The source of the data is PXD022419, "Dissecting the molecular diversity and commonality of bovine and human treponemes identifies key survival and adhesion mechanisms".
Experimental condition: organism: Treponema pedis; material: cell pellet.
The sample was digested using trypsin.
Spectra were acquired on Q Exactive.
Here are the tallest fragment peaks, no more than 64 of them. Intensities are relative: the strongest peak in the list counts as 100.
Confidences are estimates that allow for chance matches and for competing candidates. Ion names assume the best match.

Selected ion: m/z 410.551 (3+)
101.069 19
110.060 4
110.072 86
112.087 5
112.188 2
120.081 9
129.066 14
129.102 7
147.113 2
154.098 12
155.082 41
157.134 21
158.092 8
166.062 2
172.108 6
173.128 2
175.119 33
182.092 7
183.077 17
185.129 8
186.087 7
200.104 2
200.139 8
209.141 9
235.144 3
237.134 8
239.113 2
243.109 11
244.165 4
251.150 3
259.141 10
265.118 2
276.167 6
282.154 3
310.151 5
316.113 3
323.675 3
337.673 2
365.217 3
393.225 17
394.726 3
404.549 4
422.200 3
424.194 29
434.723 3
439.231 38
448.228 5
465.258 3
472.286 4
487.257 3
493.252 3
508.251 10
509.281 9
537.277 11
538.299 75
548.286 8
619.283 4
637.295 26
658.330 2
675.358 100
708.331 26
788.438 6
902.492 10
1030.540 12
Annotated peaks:
175.119	y1 +R
276.167	y2 +T
439.231	y3 +Y
538.299	y4 +V
675.358	y5 +H
788.438	y6 +L
394.726	y6^2
902.492	y7 +N
1030.540	y9 +GA
200.104	b2 +QA
158.092	y1-17
259.141	y2-17
422.200	y3-17
658.330	y5-17
182.092	b2-18
183.077	b2-17
239.113	b3-18
310.151	b4-18
424.194	b5-18
537.277	b6-18
337.673	b7-18^2
101.069	a1
172.108	a2
404.549	parent-18^3
129.066	int. AG
186.087	int. AN
209.141	int. HV-28
237.134	int. HV
243.109	int. GAN
251.150	int. LH
265.118	int. YT
110.072	imm. H
112.087	imm. R-17
Plausible peptides: {"QAGANLHVYTR": "confident"}
Modified residues: none
Calculated mass: 1228.6313 Da
Bond coverage: 8 of 10
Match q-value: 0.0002
Precursor neutral mass: 1228.631 Da
Order taken from the database: Q1-A2, G3-A4
Likely also present: LAEDFAR/2 at m/z 411.21, with b2 185.129, y3 393.225, y4 508.251, y5 637.295, y6 708.331